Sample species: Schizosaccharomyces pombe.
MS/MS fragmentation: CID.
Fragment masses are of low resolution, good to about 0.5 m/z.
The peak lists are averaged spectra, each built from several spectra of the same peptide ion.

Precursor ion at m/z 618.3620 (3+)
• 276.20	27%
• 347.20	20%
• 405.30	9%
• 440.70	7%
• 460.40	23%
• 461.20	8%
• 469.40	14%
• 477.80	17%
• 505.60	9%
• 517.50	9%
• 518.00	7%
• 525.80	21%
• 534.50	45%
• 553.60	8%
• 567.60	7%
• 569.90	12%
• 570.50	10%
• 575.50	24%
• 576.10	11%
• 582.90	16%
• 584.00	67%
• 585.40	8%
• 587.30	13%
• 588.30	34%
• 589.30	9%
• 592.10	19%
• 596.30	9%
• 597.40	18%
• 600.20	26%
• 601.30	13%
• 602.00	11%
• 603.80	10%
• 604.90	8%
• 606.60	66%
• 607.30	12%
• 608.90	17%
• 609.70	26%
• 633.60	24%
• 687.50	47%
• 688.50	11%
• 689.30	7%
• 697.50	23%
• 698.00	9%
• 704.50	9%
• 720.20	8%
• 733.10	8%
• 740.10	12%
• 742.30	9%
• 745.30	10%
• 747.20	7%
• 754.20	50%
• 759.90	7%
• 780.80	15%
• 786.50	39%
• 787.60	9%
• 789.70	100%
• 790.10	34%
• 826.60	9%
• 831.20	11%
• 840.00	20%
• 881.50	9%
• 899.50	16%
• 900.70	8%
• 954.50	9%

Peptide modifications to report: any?
No modification to report.

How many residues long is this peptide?
Length: 16 residues.

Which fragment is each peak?
y(2)+ +TR (276.20); y(3)+ +A (347.20); y(4)+ +I (460.40); y(5)+ +Q (588.30); y(6)+ +V (687.50); y(7)+ +V (786.50); y(8)+ +I (899.50); b(8)+ (954.50); b(8)++ (477.80); b(9)++ +I (534.50); b(10)++ +V (584.00); b(11)++ +V (633.60); b(12)++ +Q (697.50); b(13)++ +I (754.20); b(14)++ +A (789.70); b(15)++ +T (840.00); y(14)++ or b(7)+ (826.60); y(4)+ 13C (461.20); y(5)+ 13C (589.30); y(6)+ 13C (688.50); y(7)+ 13C (787.60)

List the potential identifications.
- SNLRQNLQIVVQIATR [99%]

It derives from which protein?
Probable clathrin heavy chain (chc1, Q10161), residues 670 to 685.

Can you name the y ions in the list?
y2, y3, y4, y5, y6, y7 and y8.

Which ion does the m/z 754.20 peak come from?
m/z 754.20 is labelled b(13)++, which refers to the first 13 residues (SNLRQNLQIVVQI), charge 2+.

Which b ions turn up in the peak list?
b8, b9, b10, b11, b12, b13, b14 and b15.